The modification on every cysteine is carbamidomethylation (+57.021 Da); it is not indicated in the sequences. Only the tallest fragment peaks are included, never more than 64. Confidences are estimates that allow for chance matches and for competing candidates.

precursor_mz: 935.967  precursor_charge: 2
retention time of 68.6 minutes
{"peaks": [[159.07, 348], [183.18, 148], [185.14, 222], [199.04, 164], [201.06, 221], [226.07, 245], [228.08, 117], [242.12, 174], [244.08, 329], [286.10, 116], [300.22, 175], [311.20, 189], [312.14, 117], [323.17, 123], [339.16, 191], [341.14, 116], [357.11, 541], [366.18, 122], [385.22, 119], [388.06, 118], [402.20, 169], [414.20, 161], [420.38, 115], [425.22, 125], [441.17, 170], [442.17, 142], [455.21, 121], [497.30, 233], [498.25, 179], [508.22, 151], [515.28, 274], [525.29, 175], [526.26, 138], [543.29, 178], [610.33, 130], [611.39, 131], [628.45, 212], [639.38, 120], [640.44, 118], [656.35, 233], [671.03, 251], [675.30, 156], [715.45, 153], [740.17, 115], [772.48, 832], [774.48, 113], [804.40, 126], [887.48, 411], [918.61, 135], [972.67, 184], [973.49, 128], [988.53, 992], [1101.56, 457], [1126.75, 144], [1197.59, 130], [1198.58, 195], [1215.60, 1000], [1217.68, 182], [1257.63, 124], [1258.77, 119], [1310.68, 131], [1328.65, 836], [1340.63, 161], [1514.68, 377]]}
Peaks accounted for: 185.14 [y1 +R[+10.0083]], 242.12 [y2 +G], 402.20 [y3 +C], 515.28 [y4 +L], 628.45 [y5 +I], 715.45 [y6 +S], 772.48 [y7 +G], 887.48 [y8 +D], 988.53 [y9 +T], 1101.56 [y10 +L], 1215.60 [y11 +N], 1328.65 [y12 +L], 1514.68 [y13 +W], 244.08 [b2 +EN], 357.11 [b3 +L], 543.29 [b4 +W], 656.35 [b5 +L], 385.22 [y3-NH3], 497.30 [y4-H2O], 610.33 [y5-H2O], 611.39 [y5-NH3], 1197.59 [y11-H2O], 1198.58 [y11-NH3], 1310.68 [y12-H2O], 226.07 [b2-H2O], 339.16 [b3-H2O], 525.29 [b4-H2O], 639.38 [b5-NH3], 159.07 [immonium W]
Likeliest peptide: ENLWLNLTDGSILCGR[+10.0083] (99%)
Calculated monoisotopic mass: 1869.9283 Da | Share of listed intensity explained: 65% | Cleavages seen: 14 of 15 | Protein: Ubiquitin carboxyl-terminal hydrolase 5 (USP5, P45974) | Protein positions: 206-221 | Observed mass: 1869.919 Da | Order not shown by the fragments: E1-N2

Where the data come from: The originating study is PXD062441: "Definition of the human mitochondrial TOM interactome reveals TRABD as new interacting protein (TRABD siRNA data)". Sample from Homo sapiens. Conditions of this sample: strain: HEK293 Flp-In T-REx; material: whole cell lysate; medium: SILAC DMEM high glucose with 10% dialyzed FBS; time: 72 h after siRNA transfection; silac mix: TRABD siRNA versus non-targeting siRNA. Proteins were cut into peptides with trypsin. For these measurements the instrument was Orbitrap Ascend and fragmentation was done by HCD. Fragment tolerance: 0.5 m/z.